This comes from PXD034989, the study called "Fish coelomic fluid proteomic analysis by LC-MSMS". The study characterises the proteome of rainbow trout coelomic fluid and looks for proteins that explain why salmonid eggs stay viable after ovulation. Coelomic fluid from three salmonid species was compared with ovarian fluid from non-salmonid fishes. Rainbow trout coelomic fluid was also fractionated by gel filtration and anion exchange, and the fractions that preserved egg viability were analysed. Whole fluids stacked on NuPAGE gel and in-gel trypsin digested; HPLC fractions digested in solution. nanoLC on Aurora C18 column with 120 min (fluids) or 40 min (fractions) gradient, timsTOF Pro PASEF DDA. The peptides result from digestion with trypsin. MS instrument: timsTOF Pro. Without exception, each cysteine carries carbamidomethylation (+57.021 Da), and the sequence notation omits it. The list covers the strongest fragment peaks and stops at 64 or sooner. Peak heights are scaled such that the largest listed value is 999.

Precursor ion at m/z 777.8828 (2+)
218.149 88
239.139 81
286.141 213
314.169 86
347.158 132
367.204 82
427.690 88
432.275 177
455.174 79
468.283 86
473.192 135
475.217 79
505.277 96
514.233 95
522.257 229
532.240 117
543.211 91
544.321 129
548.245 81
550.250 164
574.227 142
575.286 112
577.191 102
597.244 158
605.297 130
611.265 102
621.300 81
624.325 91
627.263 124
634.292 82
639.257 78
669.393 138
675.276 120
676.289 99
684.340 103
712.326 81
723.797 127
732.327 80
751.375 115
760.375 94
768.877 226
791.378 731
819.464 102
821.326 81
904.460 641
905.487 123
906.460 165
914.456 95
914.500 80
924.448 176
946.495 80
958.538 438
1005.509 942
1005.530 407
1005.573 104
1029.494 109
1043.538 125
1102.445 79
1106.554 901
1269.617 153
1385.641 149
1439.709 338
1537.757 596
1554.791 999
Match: GLDYTTIDDEITAK - almost certain, 99%
PTMs: none; Calculated monoisotopic mass: 1553.7461 Da; Error: +3.2 ppm; Share of listed intensity explained: 37%; Cleavages seen: 7 of 13; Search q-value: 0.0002; Precursor neutral mass: 1553.751 Da; Residues the ladder does not order: G1-D3, D8-E10, I11-T12, A13-K14
Identified fragments: y2+ 218.149, b3+ 286.141, y4+ 432.275, a5+ 522.257, b5-H2O+ 532.240, b5+ 550.250, parent-H2O++ 768.877, y7+ 791.378, y8+ 904.460, y9+ 1005.509, y10+ 1106.554, y11+ 1269.617